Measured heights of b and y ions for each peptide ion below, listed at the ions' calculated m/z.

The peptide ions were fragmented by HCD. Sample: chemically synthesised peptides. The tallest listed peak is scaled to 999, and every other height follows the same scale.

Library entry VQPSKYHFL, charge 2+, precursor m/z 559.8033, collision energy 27
(132.102,20) <y1+>
(228.134,450) <b2+>
(279.170,30) <y2+>
(416.229,70) <y3+>
(446.240,350) <y7++>
(579.293,40) <y4+>
(707.388,30) <y5+>
(794.420,50) <y6+>
(840.436,20) <b7+>
(891.472,999) <y7+>

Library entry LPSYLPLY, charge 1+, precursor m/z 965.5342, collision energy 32
(211.144,470) <b2+>
(295.165,100) <y2+>
(298.176,200) <b3+>
(392.218,490) <y3+>
(461.239,999) <b4+>
(574.324,370) <b5+>

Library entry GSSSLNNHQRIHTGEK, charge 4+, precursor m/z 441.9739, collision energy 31
(145.061,320) <b2+>
(147.113,260) <y1+>
(217.616,10) <y4++>
(276.155,40) <y2+>
(333.177,130) <y3+>
(369.200,70) <y9+++>
(398.871,10) <b11+++>
(407.215,40) <y10+++>
(420.738,100) <y7++>
(434.225,260) <y4+>
(445.229,250) <y11+++>
(482.924,500) <y12+++>
(484.767,290) <y8++>
(511.934,649) <y13+++>
(540.261,30) <b15+++>
(540.945,490) <y14+++>
(553.297,320) <y9++>
(571.283,100) <y5+>
(610.318,300) <y10++>
(667.340,999) <y11++>
(684.367,40) <y6+>
(723.882,480) <y12++>
(767.398,180) <y13++>
(840.469,30) <y7+>
(968.527,40) <y8+>